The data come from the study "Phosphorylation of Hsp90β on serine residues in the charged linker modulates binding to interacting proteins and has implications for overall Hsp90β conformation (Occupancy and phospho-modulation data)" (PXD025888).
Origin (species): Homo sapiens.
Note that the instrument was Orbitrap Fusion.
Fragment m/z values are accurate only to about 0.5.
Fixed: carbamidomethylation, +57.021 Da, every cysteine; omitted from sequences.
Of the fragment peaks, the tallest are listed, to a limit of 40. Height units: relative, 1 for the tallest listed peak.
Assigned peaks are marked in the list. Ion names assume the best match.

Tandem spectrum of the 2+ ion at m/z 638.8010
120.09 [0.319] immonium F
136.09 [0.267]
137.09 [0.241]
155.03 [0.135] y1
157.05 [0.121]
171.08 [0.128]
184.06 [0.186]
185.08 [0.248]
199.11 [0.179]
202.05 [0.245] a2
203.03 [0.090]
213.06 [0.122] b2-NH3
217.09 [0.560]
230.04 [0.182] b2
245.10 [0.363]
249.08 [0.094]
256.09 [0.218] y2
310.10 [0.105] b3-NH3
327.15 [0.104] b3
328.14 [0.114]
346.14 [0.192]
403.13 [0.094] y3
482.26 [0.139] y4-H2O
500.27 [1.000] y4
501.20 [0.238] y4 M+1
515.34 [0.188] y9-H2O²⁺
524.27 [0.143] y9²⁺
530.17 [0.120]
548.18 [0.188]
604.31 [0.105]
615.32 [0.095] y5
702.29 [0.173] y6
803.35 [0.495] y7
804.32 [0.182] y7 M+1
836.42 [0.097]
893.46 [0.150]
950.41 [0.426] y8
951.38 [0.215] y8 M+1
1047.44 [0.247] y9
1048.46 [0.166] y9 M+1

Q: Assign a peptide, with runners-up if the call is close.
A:
- NDPFTSDPFTK[Label:13C(6)15N(2)], probability 99%